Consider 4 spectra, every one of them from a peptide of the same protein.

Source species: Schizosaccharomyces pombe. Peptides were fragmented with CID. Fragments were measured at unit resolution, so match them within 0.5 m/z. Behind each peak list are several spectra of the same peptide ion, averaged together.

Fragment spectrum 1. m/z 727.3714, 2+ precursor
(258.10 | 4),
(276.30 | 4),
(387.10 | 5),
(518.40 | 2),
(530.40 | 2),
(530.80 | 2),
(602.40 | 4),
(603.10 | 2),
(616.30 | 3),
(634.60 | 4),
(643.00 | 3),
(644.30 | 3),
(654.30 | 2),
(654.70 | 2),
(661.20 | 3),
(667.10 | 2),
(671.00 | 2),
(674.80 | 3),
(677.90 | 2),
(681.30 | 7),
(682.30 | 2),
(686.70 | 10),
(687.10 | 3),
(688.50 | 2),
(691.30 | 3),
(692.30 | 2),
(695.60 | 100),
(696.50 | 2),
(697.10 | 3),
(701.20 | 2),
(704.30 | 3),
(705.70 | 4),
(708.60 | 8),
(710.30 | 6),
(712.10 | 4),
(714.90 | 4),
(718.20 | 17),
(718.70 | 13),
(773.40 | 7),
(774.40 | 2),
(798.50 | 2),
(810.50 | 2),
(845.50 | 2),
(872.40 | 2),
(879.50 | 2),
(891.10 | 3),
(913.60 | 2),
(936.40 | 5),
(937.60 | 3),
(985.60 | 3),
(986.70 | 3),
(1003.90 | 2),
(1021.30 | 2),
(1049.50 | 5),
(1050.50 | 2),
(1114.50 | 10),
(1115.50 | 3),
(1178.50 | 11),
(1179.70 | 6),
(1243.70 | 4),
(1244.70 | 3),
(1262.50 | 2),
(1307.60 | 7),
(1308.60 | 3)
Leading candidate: RINM[+15.9949]IEYLEEK, probability 0.99
Interpreted peaks: 718.20 = precursor-H2O++, 1178.50 = b9, 681.30 = y5, 1307.60 = b10, 773.40 = b6, 1179.70 = b9 M+1, 387.10 = y3-H2O, 1049.50 = b8, 936.40 = b7, 258.10 = y2-H2O, 937.60 = b7 M+1, 616.30 = a5, 1308.60 = b10 M+1, 644.30 = b5, 682.30 = y5 M+1, 774.40 = b6 M+1, 1050.50 = b8 M+1

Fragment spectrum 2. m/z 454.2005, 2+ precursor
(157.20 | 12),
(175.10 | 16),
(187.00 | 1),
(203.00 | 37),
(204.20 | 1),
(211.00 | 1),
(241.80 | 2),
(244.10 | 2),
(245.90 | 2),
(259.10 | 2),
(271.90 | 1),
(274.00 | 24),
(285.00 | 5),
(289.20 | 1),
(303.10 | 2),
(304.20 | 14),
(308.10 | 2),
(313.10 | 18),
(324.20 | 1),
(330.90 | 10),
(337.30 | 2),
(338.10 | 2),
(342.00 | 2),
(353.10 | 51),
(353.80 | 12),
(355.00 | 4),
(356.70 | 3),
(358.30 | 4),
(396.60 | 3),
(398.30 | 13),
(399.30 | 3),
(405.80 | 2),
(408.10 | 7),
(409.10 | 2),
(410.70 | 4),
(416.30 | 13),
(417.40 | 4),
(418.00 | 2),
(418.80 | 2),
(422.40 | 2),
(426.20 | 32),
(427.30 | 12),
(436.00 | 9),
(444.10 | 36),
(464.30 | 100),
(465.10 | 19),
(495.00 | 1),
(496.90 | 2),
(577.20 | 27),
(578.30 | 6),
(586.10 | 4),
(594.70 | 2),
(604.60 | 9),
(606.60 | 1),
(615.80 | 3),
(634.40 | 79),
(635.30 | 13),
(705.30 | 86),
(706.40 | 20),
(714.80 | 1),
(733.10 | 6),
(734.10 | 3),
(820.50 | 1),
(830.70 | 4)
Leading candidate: SDAGLC[+57.0215]ER, probability 0.99
Interpreted peaks: 464.30 = y3, 705.30 = y6, 634.40 = y5, 353.10 = y6++, 203.00 = b2, 444.10 = b5, 426.20 = b5-H2O, 577.20 = y4, 274.00 = b3, 706.40 = y6 M+1, 465.10 = y3 M+1, 313.10 = b4-H2O, 175.10 = y1 or a2, 304.20 = y2, 635.30 = y5 M+1, 157.20 = y1-H2O, 427.30 = b5-H2O M+1, 330.90 = b4, 578.30 = y4 M+1, 733.10 = b7, 586.10 = b6-H2O, 410.70 = y7++, 734.10 = b7 M+1

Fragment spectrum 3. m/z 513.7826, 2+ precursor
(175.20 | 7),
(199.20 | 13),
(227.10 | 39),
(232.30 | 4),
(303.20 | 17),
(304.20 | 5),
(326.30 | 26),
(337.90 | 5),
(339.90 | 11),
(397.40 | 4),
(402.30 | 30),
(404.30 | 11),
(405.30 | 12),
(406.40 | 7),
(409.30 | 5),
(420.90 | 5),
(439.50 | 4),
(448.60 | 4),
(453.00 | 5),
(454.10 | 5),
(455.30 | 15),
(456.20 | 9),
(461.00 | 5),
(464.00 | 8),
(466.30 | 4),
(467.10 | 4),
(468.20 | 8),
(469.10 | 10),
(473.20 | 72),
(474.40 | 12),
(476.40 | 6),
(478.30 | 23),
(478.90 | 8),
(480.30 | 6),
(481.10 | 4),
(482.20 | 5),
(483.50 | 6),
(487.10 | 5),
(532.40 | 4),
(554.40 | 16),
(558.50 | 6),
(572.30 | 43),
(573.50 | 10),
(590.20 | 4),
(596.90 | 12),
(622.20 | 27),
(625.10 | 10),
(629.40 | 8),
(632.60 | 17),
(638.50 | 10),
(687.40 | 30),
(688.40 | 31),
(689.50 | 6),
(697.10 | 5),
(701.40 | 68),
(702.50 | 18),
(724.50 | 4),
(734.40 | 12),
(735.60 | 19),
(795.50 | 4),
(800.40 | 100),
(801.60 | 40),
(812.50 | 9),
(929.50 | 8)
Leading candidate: PEVEVAVAGR, probability 0.99
Interpreted peaks: 800.40 = y8, 473.20 = y5, 701.40 = y7, 572.30 = y6, 801.60 = y8 M+1, 227.10 = b2, 402.30 = y4, 326.30 = b3, 702.50 = y7 M+1, 303.20 = y3, 554.40 = b5, 455.30 = b4, 199.20 = a2, 474.40 = y5 M+1, 625.10 = b6, 929.50 = y9, 175.20 = y1, 232.30 = y2, 724.50 = b7, 795.50 = b8

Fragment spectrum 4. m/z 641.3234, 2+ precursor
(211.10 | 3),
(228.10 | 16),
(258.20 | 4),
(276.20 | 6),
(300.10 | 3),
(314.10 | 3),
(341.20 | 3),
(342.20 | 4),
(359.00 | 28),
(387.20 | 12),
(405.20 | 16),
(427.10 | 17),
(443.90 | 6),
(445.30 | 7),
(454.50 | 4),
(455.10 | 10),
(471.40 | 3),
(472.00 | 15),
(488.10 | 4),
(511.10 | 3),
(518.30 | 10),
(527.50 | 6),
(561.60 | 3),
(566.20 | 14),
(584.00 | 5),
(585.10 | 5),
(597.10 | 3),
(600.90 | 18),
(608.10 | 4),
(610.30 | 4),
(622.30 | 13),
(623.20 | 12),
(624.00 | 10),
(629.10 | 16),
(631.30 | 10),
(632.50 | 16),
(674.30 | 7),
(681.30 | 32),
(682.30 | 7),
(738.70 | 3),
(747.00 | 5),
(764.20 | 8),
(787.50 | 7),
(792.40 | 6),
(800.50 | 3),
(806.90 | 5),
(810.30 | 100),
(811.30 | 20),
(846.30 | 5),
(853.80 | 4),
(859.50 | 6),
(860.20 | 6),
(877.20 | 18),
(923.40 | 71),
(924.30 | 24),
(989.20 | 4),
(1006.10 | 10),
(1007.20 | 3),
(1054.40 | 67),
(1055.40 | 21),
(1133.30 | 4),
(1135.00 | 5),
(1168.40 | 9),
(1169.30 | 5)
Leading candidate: INMIEYLEEK, probability 0.99
Interpreted peaks: 810.30 = y6, 923.40 = y7, 1054.40 = y8, 681.30 = y5, 359.00 = b3, 924.30 = y7 M+1, 1055.40 = y8 M+1, 811.30 = y6 M+1, 877.20 = b7, 405.20 = y3, 228.10 = b2, 632.50 = precursor-H2O++, 472.00 = b4, 387.20 = y3-H2O, 518.30 = y4, 455.10 = b4-NH3, 1168.40 = y9, 764.20 = b6, 682.30 = y5 M+1, 860.20 = b7-NH3, 276.20 = y2, 792.40 = y6-H2O, 1169.30 = y9 M+1, 258.20 = y2-H2O, 342.20 = b3-NH3, 211.10 = b2-NH3

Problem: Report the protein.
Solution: Lysine--tRNA ligase, cytoplasmic (krs1, Q9UUE6).

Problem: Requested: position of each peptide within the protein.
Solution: PEVEVAVAGR (122-131), RINMIEYLEEK (397-407), INMIEYLEEK (398-407), SDAGLCER (482-489).

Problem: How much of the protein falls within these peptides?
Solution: Covered residues: 29/591 (5%).